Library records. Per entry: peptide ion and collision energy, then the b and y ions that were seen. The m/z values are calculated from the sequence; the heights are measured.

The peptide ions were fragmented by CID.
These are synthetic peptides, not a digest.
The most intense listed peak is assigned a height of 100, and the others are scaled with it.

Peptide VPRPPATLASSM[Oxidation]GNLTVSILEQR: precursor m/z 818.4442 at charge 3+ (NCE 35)
303.18   8.2 y2
353.23   4.9 b3
360.21   1.6 b7++
416.76   3.3 b8++
422.75   1.6 y7++
432.22   16.4 y3
452.27   4.9 b9++
473.27   3.3 y8++
495.79   8.2 b10++
529.81   4.9 y9++
539.31   6.6 b11++
545.30   31.2 y4
547.34   3.3 b5
586.84   4.9 y10++
612.82   13.1 b12++
615.35   8.2 y11++
618.37   4.9 b6
641.33   11.5 b13++
658.39   18.0 y5
688.86   47.5 y12++
698.36   16.4 b14++
719.42   16.4 b7
732.38   26.2 y13++
745.42   100.0 y6
754.90   75.4 b15++
775.90   14.8 y14++
805.42   55.8 b16++
811.41   3.3 y15++
832.50   13.1 b8
844.49   36.1 y7
854.96   90.2 b17++
867.96   6.6 y16++
898.47   16.4 b18++
903.54   18.0 b9
945.54   62.3 y8
954.00   8.2 y18++
955.01   31.2 b19++
990.57   14.8 b10
1002.53   19.7 y19++
1011.56   47.5 b20++
1051.05   4.9 y20++
1058.62   18.0 y9
1076.08   32.8 b21++
1077.61   31.2 b11
1140.11   13.1 b22++
1172.66   8.2 y10
1177.63   11.5 y22++
1224.64   3.3 b12
1229.68   8.2 y11
1281.66   3.3 b13
1376.72   3.3 y12
1463.75   3.3 y13
1550.78   1.6 y14

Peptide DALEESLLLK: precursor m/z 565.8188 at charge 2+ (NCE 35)
187.07   11.0 b2
260.20   11.0 y2
300.16   23.0 b3
373.28   12.0 y3
429.20   22.0 b4
472.79   79.0 y8++
486.36   10.0 y4
508.31   2.0 y9++
558.24   8.0 b5
573.40   19.0 y5
645.27   6.0 b6
702.44   65.0 y6
758.36   5.0 b7
831.48   100.0 y7
871.44   16.0 b8
944.57   33.0 y8
984.52   20.0 b9

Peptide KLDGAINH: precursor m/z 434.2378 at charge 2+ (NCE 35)
156.08   50.0 y1
242.19   12.5 b2
270.12   25.0 y2
357.21   33.3 b3
383.20   12.5 y3
485.27   8.3 b5
511.26   50.0 y5
598.36   16.7 b6
626.29   95.8 y6
712.40   50.0 b7
739.37   100.0 y7

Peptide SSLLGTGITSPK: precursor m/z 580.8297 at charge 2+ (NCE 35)
244.17   6.0 y2
288.16   22.0 b3
331.20   27.0 y3
401.24   31.0 b4
432.25   8.0 y4
437.26   1.0 y9++
458.26   6.0 b5
493.80   29.0 y10++
545.33   5.0 y5
559.31   6.0 b6
602.35   16.0 y6
703.40   17.0 y7
729.41   3.0 b8
760.42   100.0 y8
830.46   17.0 b9
873.50   29.0 y9
917.49   4.0 b10
986.59   4.0 y10

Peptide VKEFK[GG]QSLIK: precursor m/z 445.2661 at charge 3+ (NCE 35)
147.11   21.0 y1
228.17   23.0 b2
230.66   2.0 y4++
260.20   21.0 y2
294.69   5.0 y5++
357.21   10.0 b3
373.28   83.0 y3
415.76   67.0 y6++
437.74   25.0 b6++
460.31   68.0 y4
481.26   11.0 b7++
489.29   25.0 y7++
504.28   27.0 b4
537.80   27.0 b8++
553.81   40.0 y8++
588.37   86.0 y5
594.34   47.0 b9++
617.86   100.0 y9++
746.42   8.0 b5
830.51   3.0 y6
874.48   2.0 b6
961.51   2.0 b7
1074.59   3.0 b8

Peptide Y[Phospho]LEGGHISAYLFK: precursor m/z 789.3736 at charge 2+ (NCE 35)
294.18   27.0 y2
357.12   22.0 b2
369.14   2.0 b6++
407.27   27.0 y3
425.68   2.0 b7++
469.19   5.0 b8++
486.16   5.0 b3
489.77   11.0 y8++
504.71   2.0 b9++
518.28   4.0 y9++
543.19   3.0 b4
546.80   35.0 y10++
570.33   35.0 y4
586.24   7.0 b10++
600.21   7.0 b5
611.32   64.0 y11++
641.37   24.0 y5
642.79   8.0 b11++
667.86   18.0 y12++
716.32   3.0 b12++
728.40   97.0 y6
737.27   44.0 b6
841.48   56.0 y7
850.35   59.0 b7
937.38   7.0 b8
978.54   31.0 y8
1008.42   18.0 b9
1035.56   28.0 y9
1092.58   100.0 y10
1171.48   60.0 b10
1221.63   18.0 y11
1284.57   76.0 b11
1431.63   45.0 b12